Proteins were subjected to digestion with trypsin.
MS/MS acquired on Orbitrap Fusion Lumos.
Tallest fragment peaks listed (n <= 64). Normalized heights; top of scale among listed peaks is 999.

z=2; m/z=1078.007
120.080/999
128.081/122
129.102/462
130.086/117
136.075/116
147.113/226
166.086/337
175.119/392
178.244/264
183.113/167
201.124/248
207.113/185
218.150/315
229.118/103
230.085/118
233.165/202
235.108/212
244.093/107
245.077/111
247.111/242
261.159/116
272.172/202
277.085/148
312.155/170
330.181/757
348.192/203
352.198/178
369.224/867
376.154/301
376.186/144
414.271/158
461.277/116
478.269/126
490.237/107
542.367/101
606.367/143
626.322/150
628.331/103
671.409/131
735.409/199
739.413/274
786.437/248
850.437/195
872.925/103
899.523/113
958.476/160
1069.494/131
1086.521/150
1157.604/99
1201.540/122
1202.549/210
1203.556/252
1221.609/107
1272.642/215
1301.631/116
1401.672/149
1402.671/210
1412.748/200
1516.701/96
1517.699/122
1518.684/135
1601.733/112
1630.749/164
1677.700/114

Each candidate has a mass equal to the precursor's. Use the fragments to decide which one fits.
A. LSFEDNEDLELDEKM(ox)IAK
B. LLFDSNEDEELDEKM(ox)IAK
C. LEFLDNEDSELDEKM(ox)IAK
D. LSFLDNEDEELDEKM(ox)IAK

Answer: D

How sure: 99%
Assignments: Imm-F 120.080, y1-H2O 129.102, y1-NH3 130.086, y1 147.113, b2-H2O 183.113, b2 201.124, y2 218.150, b3-H2O 330.181, b3 348.192, int FLD 376.186, y4-CH4SO 414.271, b4 461.277, y4 478.269, y5-CH4SO 542.367, y5 606.367, y6-CH4SO 671.409, y6 735.409, y7-CH4SO 786.437, y7 850.437, y8-CH4SO 899.523, prec-NH3++ 1069.494, y10-CH4SO 1157.604, y10 1221.609, y11-CH4SO 1272.642, y12-CH4SO 1401.672, y12-CH4SO iso1 1402.671, y14-CH4SO 1630.749, y14-NH3 1677.700